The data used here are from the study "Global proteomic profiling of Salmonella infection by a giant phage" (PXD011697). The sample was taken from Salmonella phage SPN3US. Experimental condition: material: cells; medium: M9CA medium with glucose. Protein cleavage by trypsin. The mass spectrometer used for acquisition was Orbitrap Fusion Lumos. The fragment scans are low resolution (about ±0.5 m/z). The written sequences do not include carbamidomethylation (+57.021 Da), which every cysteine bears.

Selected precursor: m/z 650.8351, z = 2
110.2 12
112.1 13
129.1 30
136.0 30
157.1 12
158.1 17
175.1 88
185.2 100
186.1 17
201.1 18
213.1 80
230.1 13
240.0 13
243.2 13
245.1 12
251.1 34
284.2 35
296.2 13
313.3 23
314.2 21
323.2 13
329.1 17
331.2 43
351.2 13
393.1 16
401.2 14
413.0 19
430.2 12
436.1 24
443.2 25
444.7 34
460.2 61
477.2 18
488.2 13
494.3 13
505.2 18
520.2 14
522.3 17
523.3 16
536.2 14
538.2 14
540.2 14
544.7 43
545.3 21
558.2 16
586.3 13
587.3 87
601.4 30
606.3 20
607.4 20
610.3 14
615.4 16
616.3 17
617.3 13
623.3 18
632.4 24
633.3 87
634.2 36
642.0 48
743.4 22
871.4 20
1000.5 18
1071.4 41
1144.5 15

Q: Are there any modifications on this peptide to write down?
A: Modifications to report: none.

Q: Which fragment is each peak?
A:
158.1,y1-NH3
175.1,y1
185.2,a2
213.1,b2
284.2,b3
313.3,y2-H2O
331.2,y2
443.2,y3-NH3
444.7,y7^2+
460.2,y3
544.7,y9^2+
558.2,y4-NH3
601.4,y10^2+
642.0,precursor-H2O^2+
871.4,y7-NH3
1000.5,y8-NH3

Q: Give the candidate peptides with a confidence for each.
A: VLAEQNADERR
Confidence: very high, 99%